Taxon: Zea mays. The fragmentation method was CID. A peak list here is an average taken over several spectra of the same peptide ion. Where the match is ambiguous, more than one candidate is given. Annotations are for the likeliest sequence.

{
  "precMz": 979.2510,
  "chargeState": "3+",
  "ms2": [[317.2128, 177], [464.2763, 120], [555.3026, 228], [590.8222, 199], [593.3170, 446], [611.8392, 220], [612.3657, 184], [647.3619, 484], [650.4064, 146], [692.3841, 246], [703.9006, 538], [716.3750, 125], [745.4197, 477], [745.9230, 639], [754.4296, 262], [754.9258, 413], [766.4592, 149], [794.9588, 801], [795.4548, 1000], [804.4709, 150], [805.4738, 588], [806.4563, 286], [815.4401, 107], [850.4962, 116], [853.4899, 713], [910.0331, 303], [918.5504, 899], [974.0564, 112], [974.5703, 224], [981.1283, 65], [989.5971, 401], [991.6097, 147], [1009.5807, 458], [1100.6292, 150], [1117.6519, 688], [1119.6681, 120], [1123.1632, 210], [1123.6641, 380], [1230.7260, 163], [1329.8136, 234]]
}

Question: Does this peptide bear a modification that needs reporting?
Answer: No reportable modification.

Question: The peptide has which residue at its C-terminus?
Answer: Residue: lysine (K).

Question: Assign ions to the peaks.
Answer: 317.2128 = y3 | 464.2763 = y4 | 593.3170 = y5 | 692.3841 = y6 | 805.4738 = y7 | 918.5504 = y8 | 989.5971 = y9 | 1117.6519 = y10 | 1230.7260 = y11 | 1329.8136 = y12 | 555.3026 = b11^2+ | 611.8392 = b12^2+ | 647.3619 = b13^2+ | 703.9006 = b14^2+ | 754.4296 = b15^2+ | 853.4899 = b17^2+ | 910.0331 = b18^2+ | 974.0564 = b19^2+ | 1009.5807 = b20^2+ | 1100.6292 = y10-NH3 | 745.4197 = b15-H2O^2+ | 745.9230 = b15-NH3^2+ | 794.9588 = b16-H2O^2+ | 795.4548 = b16-NH3^2+ | 754.9258 = b15^2+ isotope | 974.5703 = b19^2+ isotope

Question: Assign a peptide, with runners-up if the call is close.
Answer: GISGNHLFIGIIAITVVLQALIVEFLGK, 99%

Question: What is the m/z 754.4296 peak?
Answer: At m/z 754.4296: b15^2+, corresponding to the first 15 residues (GISGNHLFIGIIAIT), charge 2+.

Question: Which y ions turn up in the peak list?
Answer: y3, y4, y5, y6, y7, y8, y9, y10, y11 and y12.